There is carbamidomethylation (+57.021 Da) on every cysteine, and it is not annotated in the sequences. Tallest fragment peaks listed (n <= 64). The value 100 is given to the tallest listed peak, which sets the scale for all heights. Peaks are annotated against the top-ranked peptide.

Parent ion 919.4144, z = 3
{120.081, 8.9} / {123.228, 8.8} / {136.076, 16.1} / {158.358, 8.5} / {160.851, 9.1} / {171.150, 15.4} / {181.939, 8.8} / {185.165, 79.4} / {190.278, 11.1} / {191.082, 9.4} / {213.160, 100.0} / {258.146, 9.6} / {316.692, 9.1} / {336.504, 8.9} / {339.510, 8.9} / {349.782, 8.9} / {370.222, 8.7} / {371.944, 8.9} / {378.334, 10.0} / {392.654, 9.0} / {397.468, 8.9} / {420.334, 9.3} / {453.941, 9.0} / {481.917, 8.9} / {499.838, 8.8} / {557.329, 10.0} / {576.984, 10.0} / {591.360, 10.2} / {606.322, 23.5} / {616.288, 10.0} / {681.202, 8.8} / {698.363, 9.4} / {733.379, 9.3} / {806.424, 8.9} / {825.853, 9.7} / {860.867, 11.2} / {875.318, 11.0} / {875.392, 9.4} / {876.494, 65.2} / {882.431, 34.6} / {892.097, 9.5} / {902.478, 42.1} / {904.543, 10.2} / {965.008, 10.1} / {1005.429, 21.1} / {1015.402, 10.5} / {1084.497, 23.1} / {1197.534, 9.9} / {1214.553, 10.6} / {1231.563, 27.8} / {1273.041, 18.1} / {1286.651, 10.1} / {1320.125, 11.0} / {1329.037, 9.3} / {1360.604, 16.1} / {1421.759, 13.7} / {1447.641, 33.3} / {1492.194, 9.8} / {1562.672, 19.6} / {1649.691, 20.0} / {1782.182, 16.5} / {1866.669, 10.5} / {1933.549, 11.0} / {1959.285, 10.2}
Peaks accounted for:
mz,ion
606.322,y5
882.431,y7 +FE
1084.497,y9 +SD
1231.563,y10 +F
616.288,y10^2
1360.604,y11 +E
1447.641,y12 +S
1562.672,y13 +D
1649.691,y14 +S
860.867,y15^2 +A
213.160,b2 +LV
1214.553,y10-17
185.165,a2
258.146,VGT internal
120.081,imm F
136.076,imm Y
Proposed peptide: LVVGTYDSSNASDSEFSDFETSRDK (probable)
Mods: none; Calculated monoisotopic mass: 2755.2097 Da; Precursor error: +4.2 ppm; Explained intensity: 43%; Source protein: Coiled-coil domain-containing protein 8 (CCDC8, Q9H0W5); Observed mass: 2755.221 Da; Residues the ladder does not order: L1-V2, V3-N10, S17-D18, F19-E20, T21-K25

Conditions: Sample species: Homo sapiens. Sample details: clinical group: histologically normal; time: fetal; material: heart; extract: basic reversed-phase peptide fractionation; method: basic reversed-phase fractionation, LTQ Orbitrap Elite; fraction: 20. enzyme=trypsin. Fragmentation was carried out by HCD.